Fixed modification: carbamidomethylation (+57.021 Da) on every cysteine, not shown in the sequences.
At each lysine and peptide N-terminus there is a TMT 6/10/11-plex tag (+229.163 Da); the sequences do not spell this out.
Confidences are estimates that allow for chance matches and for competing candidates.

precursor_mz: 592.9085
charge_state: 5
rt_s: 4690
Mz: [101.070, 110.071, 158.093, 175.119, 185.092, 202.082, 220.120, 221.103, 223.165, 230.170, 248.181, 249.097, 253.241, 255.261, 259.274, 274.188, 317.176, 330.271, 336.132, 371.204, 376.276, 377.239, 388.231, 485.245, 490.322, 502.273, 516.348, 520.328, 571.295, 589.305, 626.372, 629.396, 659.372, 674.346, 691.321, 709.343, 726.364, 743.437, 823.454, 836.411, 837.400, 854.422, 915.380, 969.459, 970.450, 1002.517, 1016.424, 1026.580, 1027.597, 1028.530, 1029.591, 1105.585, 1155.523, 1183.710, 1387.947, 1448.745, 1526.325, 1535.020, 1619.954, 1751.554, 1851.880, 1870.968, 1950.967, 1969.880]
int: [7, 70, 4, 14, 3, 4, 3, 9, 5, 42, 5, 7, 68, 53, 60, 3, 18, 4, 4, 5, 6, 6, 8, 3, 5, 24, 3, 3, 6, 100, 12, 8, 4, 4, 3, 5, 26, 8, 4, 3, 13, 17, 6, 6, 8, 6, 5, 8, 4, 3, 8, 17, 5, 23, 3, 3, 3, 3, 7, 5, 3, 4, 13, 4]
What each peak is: 175.119 = y1+ | 274.188 = y2+ | 388.231 = y3+ | 502.273 = y4+ | 589.305 = y5+ | 726.364 = y6+ | 854.422 = y7+ | 1155.523 = y9+ | 377.239 = b1+ | 490.322 = b2+ | 1105.585 = b7+ | 674.346 = b9++ | 1448.745 = b10+ | 158.093 = y1-NH3+ | 371.204 = y3-NH3+ | 485.245 = y4-NH3+ | 571.295 = y5-H2O+ | 709.343 = y6-NH3+ | 836.411 = y7-H2O+ | 837.400 = y7-NH3+ | 629.396 = b3-NH3+ | 743.437 = b4-NH3+ | 202.082 = int SN | 659.372 = int KWD | 101.070 = Q immonium | 110.071 = H immonium | 230.170 = cleaved tag
Top hit: FLRNETDNQTKWDQHSNNVR
Chance of being right: 99%
Modifications: only the fixed ones; Mass error: +0.2 ppm; Bond coverage: 13 of 19; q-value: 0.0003; Protein match: Tektin (MGAL_10B039022, A0A8B6CY60); Position in protein: 43-62; Residues the ladder does not order: R3-D7, N8-Q9, W12-D13

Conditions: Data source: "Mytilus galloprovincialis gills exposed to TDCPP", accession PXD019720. Source organism: Mytilus galloprovincialis. The sample: run type: fraction series; material: gills; mixed conditions: control, solvent control (acetone) and TDCPP 10 µg/L at 7 and 28 days; extract: high pH reversed-phase peptide fraction; fraction: fraction 6. Protease used: trypsin. Tandem mass spectra were obtained on LTQ Orbitrap Elite.